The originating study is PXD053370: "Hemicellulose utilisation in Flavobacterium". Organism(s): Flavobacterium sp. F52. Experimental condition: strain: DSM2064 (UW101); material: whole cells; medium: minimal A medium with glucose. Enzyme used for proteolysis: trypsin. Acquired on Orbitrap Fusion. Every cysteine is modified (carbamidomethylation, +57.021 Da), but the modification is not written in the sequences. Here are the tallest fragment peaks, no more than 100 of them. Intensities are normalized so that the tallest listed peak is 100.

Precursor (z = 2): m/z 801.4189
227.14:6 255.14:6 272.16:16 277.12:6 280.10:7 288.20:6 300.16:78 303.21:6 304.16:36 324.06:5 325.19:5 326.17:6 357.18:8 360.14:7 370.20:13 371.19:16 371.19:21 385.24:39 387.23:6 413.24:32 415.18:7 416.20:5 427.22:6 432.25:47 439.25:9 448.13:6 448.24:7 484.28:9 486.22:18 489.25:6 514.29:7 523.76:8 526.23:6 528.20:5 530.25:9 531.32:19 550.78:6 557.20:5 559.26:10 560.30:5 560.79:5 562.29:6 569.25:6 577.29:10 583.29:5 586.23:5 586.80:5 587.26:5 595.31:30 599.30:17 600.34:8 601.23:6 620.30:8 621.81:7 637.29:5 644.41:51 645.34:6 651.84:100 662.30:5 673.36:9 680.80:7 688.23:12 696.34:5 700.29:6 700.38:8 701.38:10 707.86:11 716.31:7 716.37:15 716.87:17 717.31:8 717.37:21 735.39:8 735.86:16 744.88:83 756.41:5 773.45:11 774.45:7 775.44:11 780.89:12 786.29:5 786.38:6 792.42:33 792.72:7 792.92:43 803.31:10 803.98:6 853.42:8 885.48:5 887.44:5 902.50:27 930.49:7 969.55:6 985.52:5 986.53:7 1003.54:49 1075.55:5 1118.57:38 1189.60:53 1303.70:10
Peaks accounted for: 272.16 is a3, 300.16 is b3, 304.16 is y2, 360.14 is internal TEE, 371.19 is internal GEIA, 385.24 is a4, 413.24 is b4, 432.25 is y3, 484.28 is b5, 531.32 is y4, 550.78 is y9-H2O++, 586.80 is y10-NH3++, 595.31 is y10++, 599.30 is b6, 644.41 is y5, 651.84 is y11++, 707.86 is y12-NH3++, 716.37 is y12++, 716.87 is y12++ isotope, 717.37 is y12++ 2nd isotope, 735.86 is y13-H2O++, 744.88 is y13++, 773.45 is y6, 792.42 is precursor-H2O++, 792.92 is precursor-NH3++, 885.48 is y7-NH3, 902.50 is y7, 985.52 is y8-H2O, 986.53 is y8-NH3, 1003.54 is y8, 1118.57 is y9, 1189.60 is y10
Best match: IGEIADTEELVKER, near certain
Chemical formula: C68H116N18O26; Theoretical neutral mass: 1600.8308 Da; Precursor mass error: -4.7 ppm; Matched intensity: 66%; Bond coverage: 12 of 13; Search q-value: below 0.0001; Neutral mass: 1600.823 Da; Order not shown by the fragments: E13-R14